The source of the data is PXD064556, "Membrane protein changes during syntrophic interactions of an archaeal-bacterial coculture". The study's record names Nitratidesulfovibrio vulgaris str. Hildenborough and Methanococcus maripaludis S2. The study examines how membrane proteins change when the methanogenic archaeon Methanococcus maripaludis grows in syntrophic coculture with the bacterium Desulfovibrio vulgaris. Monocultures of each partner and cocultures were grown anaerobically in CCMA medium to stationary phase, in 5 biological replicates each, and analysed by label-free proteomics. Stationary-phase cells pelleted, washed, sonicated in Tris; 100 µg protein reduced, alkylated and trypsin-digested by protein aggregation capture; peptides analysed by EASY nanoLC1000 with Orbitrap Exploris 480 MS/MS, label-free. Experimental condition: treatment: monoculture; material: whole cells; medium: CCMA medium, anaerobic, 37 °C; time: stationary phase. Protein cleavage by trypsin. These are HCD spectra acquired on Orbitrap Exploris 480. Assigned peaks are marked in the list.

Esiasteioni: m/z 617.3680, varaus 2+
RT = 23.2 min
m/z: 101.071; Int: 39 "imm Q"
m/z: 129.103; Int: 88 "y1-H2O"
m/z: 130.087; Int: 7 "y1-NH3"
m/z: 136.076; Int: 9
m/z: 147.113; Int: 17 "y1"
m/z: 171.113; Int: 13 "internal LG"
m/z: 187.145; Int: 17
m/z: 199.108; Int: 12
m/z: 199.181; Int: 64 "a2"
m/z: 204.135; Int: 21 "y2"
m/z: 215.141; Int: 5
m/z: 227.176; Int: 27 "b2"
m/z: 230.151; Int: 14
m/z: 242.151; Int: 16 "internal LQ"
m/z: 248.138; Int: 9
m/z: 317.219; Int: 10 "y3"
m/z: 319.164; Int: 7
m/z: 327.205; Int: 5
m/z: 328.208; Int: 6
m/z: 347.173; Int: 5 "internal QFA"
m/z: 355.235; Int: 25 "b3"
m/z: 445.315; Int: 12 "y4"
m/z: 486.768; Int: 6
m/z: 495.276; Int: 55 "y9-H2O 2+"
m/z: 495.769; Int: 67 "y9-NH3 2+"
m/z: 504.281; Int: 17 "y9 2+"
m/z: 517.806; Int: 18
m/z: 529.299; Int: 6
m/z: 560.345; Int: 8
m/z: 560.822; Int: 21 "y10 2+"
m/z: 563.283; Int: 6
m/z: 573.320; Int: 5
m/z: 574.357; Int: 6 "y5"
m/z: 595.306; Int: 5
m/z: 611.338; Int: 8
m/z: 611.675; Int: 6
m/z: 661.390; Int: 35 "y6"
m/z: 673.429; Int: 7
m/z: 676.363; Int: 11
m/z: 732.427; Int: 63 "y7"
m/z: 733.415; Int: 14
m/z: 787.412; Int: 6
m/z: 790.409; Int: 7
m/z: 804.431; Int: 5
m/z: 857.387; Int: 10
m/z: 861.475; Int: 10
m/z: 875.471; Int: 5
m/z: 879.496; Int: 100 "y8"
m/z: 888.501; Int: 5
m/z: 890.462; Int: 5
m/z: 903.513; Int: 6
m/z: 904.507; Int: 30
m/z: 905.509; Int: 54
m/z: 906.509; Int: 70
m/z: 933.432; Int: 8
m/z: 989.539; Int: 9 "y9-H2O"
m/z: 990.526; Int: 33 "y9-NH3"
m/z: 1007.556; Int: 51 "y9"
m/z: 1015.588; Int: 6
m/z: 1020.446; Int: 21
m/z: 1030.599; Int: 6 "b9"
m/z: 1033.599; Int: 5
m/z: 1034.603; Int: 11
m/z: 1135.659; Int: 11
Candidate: LLQFASEKLGK
Probability correct: 0.99
Next best: n/a
Modified residues: none; Matched intensity: 64%; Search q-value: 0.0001; Protein match: Translation initiation factor 2 subunit alpha (aIF2 alpha, Q6LWK2)